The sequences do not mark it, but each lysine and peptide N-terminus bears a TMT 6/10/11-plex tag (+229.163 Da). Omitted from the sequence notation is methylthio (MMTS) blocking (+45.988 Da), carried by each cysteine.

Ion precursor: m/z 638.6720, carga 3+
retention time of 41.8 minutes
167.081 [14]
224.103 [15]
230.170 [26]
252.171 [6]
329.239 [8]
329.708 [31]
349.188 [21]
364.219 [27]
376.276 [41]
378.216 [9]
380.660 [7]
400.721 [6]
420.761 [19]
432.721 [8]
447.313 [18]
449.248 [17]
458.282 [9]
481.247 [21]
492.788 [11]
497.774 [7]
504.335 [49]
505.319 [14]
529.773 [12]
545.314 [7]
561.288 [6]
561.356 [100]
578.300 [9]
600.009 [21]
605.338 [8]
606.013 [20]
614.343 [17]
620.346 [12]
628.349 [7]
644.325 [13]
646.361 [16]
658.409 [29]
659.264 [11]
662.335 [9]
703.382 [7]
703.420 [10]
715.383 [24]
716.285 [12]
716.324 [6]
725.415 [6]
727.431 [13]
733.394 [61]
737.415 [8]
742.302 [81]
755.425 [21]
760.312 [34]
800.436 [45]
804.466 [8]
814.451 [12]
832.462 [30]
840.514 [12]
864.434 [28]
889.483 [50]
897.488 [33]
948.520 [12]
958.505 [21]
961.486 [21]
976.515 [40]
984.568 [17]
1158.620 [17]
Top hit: VESTSVGSIS(ph)PGGAK (99%)
Modifications: phosphorylation on S10; Elemental formula: C73[13C]8H139N18[15N]2O30P; Calculated mass: 1912.9913 Da; Protein: Band 4.1-like protein 3 (Epb41l3, Q9WV92); Taxon: Mus musculus
Marked peaks:
376.276: y_1
447.313: y_2
504.335: y_3
561.356: y_4
658.409: y_5
329.708: y_5^2
329.239: b_1
458.282: b_2
545.314: b_3
646.361: b_4
733.394: b_5
832.462: b_6
889.483: b_7
976.515: b_8
727.431: y_6-98
364.219: y_6-98^2
840.514: y_7-98
420.761: y_7-98^2
984.568: y_9-98
492.788: y_9-98^2
628.349: b_4-18
715.383: b_5-18
814.451: b_6-18
958.505: b_8-18
1158.620: b_10-98
804.466: a_6
948.520: a_8
606.013: precursor-98^3
230.170: whole tag

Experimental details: Derived from Mus musculus. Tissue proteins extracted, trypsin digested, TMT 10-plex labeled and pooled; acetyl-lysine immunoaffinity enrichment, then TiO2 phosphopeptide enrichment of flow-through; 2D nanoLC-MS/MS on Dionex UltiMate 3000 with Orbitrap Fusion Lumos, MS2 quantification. Sample conditions: strain: C57BL/6J; material: quadriceps muscle; extract: TiO2 phosphopeptide enrichment (acetyl-lysine flow-through); sex: male; mixed groups: young, aged, aged + Corylin, pooled reference. The proteins were cleaved with trypsin. Spectra were acquired on Orbitrap Fusion Lumos.